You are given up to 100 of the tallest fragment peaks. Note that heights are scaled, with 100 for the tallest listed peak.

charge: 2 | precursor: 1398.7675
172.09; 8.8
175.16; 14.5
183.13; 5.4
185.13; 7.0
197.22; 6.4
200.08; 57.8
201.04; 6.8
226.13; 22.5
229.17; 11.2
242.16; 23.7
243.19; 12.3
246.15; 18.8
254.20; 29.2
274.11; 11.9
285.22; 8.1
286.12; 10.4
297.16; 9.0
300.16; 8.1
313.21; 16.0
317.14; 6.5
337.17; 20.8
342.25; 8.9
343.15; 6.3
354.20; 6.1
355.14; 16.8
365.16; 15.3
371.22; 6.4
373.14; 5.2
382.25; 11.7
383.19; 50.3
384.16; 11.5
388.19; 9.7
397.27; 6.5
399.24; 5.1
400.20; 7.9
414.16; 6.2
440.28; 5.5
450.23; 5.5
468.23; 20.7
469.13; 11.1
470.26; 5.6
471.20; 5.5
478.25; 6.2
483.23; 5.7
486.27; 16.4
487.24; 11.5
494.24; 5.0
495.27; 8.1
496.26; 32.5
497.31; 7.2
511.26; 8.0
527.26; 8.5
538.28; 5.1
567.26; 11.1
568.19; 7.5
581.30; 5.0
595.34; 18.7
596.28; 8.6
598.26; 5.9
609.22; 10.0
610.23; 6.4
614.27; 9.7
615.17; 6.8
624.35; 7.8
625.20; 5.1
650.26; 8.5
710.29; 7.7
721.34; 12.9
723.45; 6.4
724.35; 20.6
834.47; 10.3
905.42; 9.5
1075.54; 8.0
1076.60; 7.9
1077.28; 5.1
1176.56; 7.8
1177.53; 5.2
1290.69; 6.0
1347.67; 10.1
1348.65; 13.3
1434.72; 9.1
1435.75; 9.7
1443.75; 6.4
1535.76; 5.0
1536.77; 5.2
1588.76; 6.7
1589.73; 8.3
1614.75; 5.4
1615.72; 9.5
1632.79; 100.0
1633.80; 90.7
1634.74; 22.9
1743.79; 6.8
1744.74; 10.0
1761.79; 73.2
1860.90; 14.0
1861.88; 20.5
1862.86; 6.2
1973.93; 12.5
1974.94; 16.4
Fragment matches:
172.09 a2
175.16 y1
200.08 b2
229.17 y2-NH3
246.15 y2
285.22 a3
300.16 y3-NH3
313.21 b3
317.14 y3
371.22 y4-NH3
388.19 y4
487.24 y5
538.28 b5
567.26 a6
595.34 b6
596.28 b6 M+1
650.26 y6
721.34 y7
834.47 y8
905.42 y9
1075.54 y11
1176.56 y12
1177.53 y12 M+1
1290.69 y13
1347.67 y14
1348.65 y27++
1434.72 y15
1435.75 y15 M+1
1535.76 y16
1536.77 y16 M+1
1614.75 y17-H2O
1615.72 y17-NH3
1632.79 y17
1633.80 y17 M+1
1743.79 y18-H2O
1761.79 y18
1860.90 y19
1973.93 y20
1974.94 y20 M+1
Proposed sequence: [+43.0058]-GVLKPGVELVEPTSGNTGIALAYVAAAR
Assignment confidence: 0.90
Not ruled out: none
Modifications: carbamylation on the N-terminus | Theoretical neutral mass: 2795.5181 Da | Mass error: +0.8 ppm | Explained intensity: 50% | Bond coverage: 24 of 27 | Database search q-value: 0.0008 | Protein: Cysteine synthase A (cysK, P0ABK6) | Species: Escherichia coli | Order taken from the database: K4-P5, V7-E8, G18-I19

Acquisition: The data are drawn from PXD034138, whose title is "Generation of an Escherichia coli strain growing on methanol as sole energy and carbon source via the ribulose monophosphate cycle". Sampled organism(s): Escherichia coli. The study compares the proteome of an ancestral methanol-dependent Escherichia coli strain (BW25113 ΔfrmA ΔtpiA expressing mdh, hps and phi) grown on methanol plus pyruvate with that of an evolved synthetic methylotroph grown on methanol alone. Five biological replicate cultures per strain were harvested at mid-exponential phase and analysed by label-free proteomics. Recorded for this sample: material: cells. The protease here was trypsin. The experiment used Orbitrap Fusion Lumos as its mass spectrometer. Expect fragment mass errors of up to 0.5 m/z.